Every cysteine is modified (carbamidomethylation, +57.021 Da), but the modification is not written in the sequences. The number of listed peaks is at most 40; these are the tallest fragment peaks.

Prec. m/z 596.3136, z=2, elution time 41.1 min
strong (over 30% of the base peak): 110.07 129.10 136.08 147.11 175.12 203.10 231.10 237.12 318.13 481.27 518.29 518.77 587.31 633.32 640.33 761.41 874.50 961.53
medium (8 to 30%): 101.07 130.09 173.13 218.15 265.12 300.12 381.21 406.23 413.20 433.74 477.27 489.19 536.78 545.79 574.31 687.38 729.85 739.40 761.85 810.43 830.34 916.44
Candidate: TESLKDTIER
Match confidence: very high
Runners-up: n/a
Modified residues: none
Theoretical neutral mass: 1190.6143 Da
Precursor mass error: -1.4 ppm
Share of listed intensity explained: 52%
Bond coverage: 7 of 9
Neutral mass: 1190.613 Da
Order not fixed by the main ion series: T7-E9
Annotation: [(481.27, "y8 2+"), (761.41, "y6"), (961.53, "y8"), (633.32, "y5"), (231.10, "b2"), (203.10, "a2"), (587.31, "prec-H2O 2+"), (318.13, "b3"), (175.12, "y1"), (518.29, "y4"), (874.50, "y7"), (300.12, "b3-H2O"), (545.79, "y9 2+"), (381.21, "y6 2+"), (413.20, "b4-H2O"), (536.78, "y9-H2O 2+")]
Probable second peptide in the scan: TYGGHGEQM[Oxidation]AVYASTAK [z=3] - y1 147.11, y2 218.15, b2 265.12, y4 406.23, y5 477.27, y6 640.33, y7 739.40, y8 810.43, b8 830.34

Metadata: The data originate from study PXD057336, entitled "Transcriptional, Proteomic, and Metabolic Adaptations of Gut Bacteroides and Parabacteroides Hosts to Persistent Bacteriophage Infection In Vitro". Protease for the digest: trypsin. Instrument: Orbitrap Exploris 480; fragmentation: HCD.